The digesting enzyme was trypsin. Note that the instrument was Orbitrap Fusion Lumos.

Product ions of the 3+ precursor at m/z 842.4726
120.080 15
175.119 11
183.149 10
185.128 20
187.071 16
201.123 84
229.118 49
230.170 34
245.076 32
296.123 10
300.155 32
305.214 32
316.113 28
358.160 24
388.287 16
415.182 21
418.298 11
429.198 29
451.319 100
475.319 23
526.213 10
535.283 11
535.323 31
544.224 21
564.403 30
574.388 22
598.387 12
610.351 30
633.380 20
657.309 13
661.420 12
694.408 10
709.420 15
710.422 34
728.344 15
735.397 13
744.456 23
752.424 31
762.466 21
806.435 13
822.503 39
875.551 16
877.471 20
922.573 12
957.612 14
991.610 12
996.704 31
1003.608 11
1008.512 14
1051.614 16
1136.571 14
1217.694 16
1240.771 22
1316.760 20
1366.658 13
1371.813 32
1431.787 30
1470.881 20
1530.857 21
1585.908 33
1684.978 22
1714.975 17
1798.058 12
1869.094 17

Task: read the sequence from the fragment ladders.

In neutral form, the 3+ precursor at m/z 842.4726 has a mass of 2524.396 Da.

y series, C-terminal end first, starting from the mass of water plus a proton (19.018):
y1 451.319: +432.301 = K(+304.21)
y2 564.403: +113.084 = L/I
y3 996.704: +432.301 = K(+304.21)
y5 1240.771: +244.067 = a gap, perhaps D + E
y6 1371.813: +131.042 = M
y7 1470.881: +99.068 = V
y8 1585.908: +115.027 = D
y9 1684.978: +99.070 = V
y10 1798.058: +113.080 = L/I
y11 1869.094: +71.036 = A
Step from the last y ion to MH+: 656.31 = an unread stretch

b series | from N-terminus | start H+ (1.007):
b2 229.118: +228.111 = a gap, perhaps D + L/I, or E + V, or M + P
b3 300.155: +71.037 = A
b4 415.182: +115.027 = D
b5 544.224: +129.042 = E
b6 657.309: +113.085 = L/I
b7 728.344: +71.035 = A

Sequence with mass gaps: [gap 228.111]ADELALVDVM[gap 244.067]K(tmtpro)LK(tmtpro). Read L as L or I.

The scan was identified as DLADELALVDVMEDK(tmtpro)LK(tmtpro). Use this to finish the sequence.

- DL: calculated 228.111, observed 228.111
- ED: calculated 244.070, observed 244.067
Total: 2524.396 Da calculated, 2524.396 Da from the precursor.

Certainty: secure
Annotated peaks: 185.128 (int. LA); 187.071 (int. AD); 201.123 (a(2)); 229.118 (b(2)); 245.076 (int. DE); 300.155 (b(3)); 305.214 (cleaved tag); 316.113 (int. ADE); 358.160 (int. DEL); 415.182 (b(4)); 429.198 (int. LADE); 451.319 (y(1)); 526.213 (b(5)-H2O); 544.224 (b(5)); 564.403 (y(2)); 657.309 (b(6)); 661.420 (int. DK(tmtpro)L); 728.344 (b(7)); 996.704 (y(3)); 1136.571 (b(11)-H2O); 1240.771 (y(5)); 1371.813 (y(6)); 1470.881 (y(7)); 1585.908 (y(8)); 1684.978 (y(9)); 1798.058 (y(10)); 1869.094 (y(11))